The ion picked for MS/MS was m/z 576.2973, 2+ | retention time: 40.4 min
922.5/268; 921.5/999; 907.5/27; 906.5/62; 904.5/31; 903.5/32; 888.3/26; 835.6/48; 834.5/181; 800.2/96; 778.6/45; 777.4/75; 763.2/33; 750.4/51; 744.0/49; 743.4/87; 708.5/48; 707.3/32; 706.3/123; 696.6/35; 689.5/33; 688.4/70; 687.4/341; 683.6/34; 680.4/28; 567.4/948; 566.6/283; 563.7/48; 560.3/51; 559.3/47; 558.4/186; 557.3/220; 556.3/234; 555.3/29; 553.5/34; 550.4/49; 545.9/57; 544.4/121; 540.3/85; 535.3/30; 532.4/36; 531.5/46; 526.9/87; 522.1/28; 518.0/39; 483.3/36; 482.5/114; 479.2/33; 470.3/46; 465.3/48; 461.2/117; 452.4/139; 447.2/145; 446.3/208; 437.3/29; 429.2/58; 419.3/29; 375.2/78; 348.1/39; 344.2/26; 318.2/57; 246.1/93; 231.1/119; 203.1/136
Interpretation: VMSFIQAEAR - very high
Mods: none | Chemical formula: C50H82N14O15S | Calculated monoisotopic mass: 1150.5805 Da | Intensity explained: 67% | Bond coverage: 7 of 9 | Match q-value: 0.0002 | Measured neutral mass: 1150.580 Da
Identified fragments: 203.1 (a2), 231.1 (b2), 246.1 (y2), 318.2 (b3), 344.2 (y6^2+), 375.2 (y3), 429.2 (y4-NH3), 437.3 (a4), 446.3 (y4), 452.4 (y8-H2O^2+), 461.2 (y8^2+), 465.3 (b4), 526.9 (y9^2+), 550.4 (a5), 556.3 (y5-H2O), 560.3 (b5-H2O), 567.4 (precursor-H2O^2+), 687.4 (y6), 706.3 (b6), 707.3 (b6 iso1), 777.4 (b7), 778.6 (b7 iso1), 834.5 (y7), 835.6 (y7 iso1), 888.3 (b8-H2O), 903.5 (y8-H2O), 906.5 (b8), 907.5 (b8 iso1), 921.5 (y8), 922.5 (y8 iso1)

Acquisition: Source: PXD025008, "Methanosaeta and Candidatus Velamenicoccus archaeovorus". Conditions of this sample: run type: fraction series; organism: Methanosaeta and Candidatus Velamenicoccus archaeovorus (enrichment culture); material: cells; medium: methanogenic medium with limonene as carbon source; extract: 10 000 S pellet (10kS cells); fraction: gel slice 04. The sample was digested using trypsin. The instrument in this experiment was LTQ Orbitrap Velos; ions were fragmented by CID. Fragment masses are of low resolution, good to about 0.5 m/z.